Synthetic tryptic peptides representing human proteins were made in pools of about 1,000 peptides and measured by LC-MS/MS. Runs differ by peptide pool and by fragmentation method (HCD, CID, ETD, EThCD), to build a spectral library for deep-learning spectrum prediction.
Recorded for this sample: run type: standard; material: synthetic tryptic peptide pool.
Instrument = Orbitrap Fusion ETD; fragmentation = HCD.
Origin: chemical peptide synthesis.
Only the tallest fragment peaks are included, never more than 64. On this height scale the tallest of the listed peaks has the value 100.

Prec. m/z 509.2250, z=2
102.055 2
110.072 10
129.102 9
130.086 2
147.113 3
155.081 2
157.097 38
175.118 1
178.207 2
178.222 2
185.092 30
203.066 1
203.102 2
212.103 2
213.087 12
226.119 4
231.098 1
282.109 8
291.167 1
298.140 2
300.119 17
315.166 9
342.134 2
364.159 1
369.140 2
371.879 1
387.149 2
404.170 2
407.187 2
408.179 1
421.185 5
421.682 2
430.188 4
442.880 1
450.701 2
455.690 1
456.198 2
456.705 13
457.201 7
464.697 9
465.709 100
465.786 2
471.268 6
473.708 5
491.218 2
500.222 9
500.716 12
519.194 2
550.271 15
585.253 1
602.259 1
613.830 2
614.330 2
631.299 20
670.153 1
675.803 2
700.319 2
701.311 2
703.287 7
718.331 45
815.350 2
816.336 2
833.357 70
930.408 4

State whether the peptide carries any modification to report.
Reportable modification: yes; carbamidomethylation on C5.

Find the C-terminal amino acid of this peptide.
Alanine (A).

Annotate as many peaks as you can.
315.166 -> y3 +PQA, 471.268 -> y4 +R, 631.299 -> y5 +C[Carbamidomethyl], 718.331 -> y6 +S, 833.357 -> y7 +D, 930.408 -> y8 +P, 465.709 -> y8^2+, 185.092 -> b2 +SP, 300.119 -> b3 +D, 387.149 -> b4 +S, 703.287 -> b6 +C[Carbamidomethyl]R, 464.697 -> b8^2+ +PQ, 298.140 -> y3-NH3, 700.319 -> y6-H2O, 815.350 -> y7-H2O, 816.336 -> y7-NH3, 408.179 -> y7-H2O^2+, 456.705 -> y8-H2O^2+, 282.109 -> b3-H2O, 369.140 -> b4-H2O, 157.097 -> a2, 500.222 -> p-H2O^2+, 500.716 -> p-NH3^2+, 203.066 -> internal DS, 213.087 -> internal PD, 226.119 -> internal PQ, 404.170 -> internal SC[Carbamidomethyl]R, 519.194 -> internal DSC[Carbamidomethyl]R, 457.201 -> y8-H2O^2+ isotope

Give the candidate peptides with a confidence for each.
#1 SPDSC[Carbamidomethyl]RPQA (confidence 0.99)